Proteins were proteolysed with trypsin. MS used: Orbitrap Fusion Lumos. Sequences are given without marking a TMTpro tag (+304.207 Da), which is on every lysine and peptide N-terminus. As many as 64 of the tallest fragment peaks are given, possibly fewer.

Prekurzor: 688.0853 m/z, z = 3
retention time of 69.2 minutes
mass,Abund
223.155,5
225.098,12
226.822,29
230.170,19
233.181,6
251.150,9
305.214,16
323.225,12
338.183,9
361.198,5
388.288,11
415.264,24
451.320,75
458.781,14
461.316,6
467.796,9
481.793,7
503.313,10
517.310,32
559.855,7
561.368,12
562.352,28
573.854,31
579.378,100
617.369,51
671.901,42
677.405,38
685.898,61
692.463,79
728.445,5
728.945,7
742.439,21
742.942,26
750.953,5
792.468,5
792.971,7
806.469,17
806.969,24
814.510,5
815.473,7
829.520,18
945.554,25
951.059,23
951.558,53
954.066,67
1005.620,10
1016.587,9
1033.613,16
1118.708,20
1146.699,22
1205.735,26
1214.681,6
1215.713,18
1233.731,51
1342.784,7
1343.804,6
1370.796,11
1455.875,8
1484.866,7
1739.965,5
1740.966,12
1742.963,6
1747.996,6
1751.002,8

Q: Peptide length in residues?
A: It has 13 residues.

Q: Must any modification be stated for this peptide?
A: No, none to report.

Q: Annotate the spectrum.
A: y2 at 579.38, y3 at 692.46, y1 at 451.32, b10 2+ at 685.90, b9 2+ at 617.37, b9 at 1233.73, b7 2+ at 517.31, b8 2+ at 573.85, y2-NH3 at 562.35, b11 2+ isotope at 742.94, a9 at 1205.74, b6-NH3 at 945.55, y4 2+ at 415.26, b12 2+ isotope at 806.97, b8 at 1146.70, b11 2+ at 742.44, a8 at 1118.71, b9-H2O at 1215.71, y4 at 829.52, b12 2+ at 806.47, b7 at 1033.61, cleaved tag at 305.21, y5 2+ at 458.78, int(SH) at 225.10, y2-H2O at 561.37, b10 at 1370.80, a7 at 1005.62, int(HL) at 251.15, b7-NH3 at 1016.59, int(LSH) at 338.18, b6 2+ at 481.79, y12-H2O 2+ isotope at 792.97, y8-NH3 at 1214.68, b1 at 461.32, int(HL-CO) at 223.16, b5-NH3 at 814.51, y12-H2O 2+ at 792.47

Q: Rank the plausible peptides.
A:
1. RLGLSMALSHLQK (almost certain, 99%)

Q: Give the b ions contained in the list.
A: b1, b6, b7, b8, b9, b10, b11 and b12.

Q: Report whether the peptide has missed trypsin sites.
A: 1; cleavage was missed after R1.